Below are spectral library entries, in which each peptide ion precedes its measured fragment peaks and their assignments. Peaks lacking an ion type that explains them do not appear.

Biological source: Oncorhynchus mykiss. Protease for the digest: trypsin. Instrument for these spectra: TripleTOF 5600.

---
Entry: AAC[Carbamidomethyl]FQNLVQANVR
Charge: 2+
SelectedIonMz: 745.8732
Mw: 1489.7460
moz: [459.267, 587.335, 686.398, 799.471, 896.503, 913.520, 1188.637]
y: [22, 89, 88, 55, 33, 100, 44]
label: ["y_4", "y_5", "y_6", "y_7", "y_8-NH3", "y_8", "y_10"]
Match probability: 90%

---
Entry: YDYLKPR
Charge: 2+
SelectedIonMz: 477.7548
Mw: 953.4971
moz: [251.104, 255.142, 272.172, 279.095, 338.712, 442.160, 513.346, 676.411, 791.456]
y: [40, 13, 20, 20, 27, 40, 60, 100, 81]
label: ["a_2", "y_2-NH3", "y_2", "b_2", "y_5++", "b_3", "y_4", "y_5", "y_6"]
Match probability: 90%

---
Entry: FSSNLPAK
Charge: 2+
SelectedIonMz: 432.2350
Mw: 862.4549
moz: [202.081, 207.116, 217.101, 218.153, 235.109, 315.204, 423.224, 428.288, 542.333, 628.301, 629.359, 698.375, 716.396, 717.352]
y: [4, 29, 5, 4, 23, 42, 4, 13, 8, 5, 100, 12, 78, 4]
label: ["internal-SN", "a_2", "b_2-H2O", "y_2", "b_2", "y_3", "precursor-H2O++", "y_4", "y_5", "b_6-H2O", "y_6", "y_7-H2O", "y_7", "b_7"]
Match probability: 99%

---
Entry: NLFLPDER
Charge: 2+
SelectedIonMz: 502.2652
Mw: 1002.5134
moz: [213.084, 228.133, 258.624, 287.136, 304.161, 315.170, 375.205, 499.214, 516.244, 629.324, 776.390, 889.476]
y: [2, 10, 2, 3, 32, 2, 15, 5, 42, 29, 100, 1]
label: ["internal-PD", "b_2", "y_4++", "y_2-NH3", "y_2", "y_5++", "b_3", "y_4-NH3", "y_4", "y_5", "y_6", "y_7"]
Match probability: 99%